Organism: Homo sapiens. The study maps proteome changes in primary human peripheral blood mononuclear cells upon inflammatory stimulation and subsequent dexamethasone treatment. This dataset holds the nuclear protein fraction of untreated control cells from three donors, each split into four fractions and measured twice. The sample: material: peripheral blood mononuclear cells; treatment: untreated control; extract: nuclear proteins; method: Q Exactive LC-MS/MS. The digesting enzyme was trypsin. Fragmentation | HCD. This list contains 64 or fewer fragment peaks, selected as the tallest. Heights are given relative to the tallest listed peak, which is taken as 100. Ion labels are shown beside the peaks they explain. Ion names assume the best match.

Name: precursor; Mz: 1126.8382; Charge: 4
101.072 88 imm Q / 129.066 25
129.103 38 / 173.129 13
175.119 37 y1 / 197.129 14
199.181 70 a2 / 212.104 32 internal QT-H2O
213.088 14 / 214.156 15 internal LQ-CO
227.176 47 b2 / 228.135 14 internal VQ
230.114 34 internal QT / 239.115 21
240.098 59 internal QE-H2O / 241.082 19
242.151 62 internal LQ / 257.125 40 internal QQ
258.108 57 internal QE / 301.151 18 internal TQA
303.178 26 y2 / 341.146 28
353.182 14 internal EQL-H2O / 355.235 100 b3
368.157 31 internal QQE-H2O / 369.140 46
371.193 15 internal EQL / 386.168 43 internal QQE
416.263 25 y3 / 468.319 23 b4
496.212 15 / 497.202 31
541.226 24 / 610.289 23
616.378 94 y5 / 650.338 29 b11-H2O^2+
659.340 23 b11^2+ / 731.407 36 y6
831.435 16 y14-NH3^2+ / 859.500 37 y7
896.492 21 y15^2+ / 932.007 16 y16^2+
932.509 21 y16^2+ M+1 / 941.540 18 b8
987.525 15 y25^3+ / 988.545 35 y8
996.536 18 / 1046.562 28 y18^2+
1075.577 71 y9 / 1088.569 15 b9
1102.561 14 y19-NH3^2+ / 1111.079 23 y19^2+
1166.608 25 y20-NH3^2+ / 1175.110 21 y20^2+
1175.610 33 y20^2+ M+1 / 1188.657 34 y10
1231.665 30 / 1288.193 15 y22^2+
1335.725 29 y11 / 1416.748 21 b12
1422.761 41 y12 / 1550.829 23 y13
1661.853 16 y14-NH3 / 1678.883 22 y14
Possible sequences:
1) LLQLKSEEM[Oxidation]QTVQQEQLLQETQALQQSFLSEKDSLLQR [0.99]
Modified residues: oxidation on M9; Molecular formula: C193H323N53O68S; Calculated monoisotopic mass: 4503.3167 Da; Precursor error: +1.6 ppm; Cleavages seen: 27 of 37; Taxon: Homo sapiens; Stretches of unproven order: K5-E8, Q10-T11, Q14-Q16, T21-Q22, S34-L35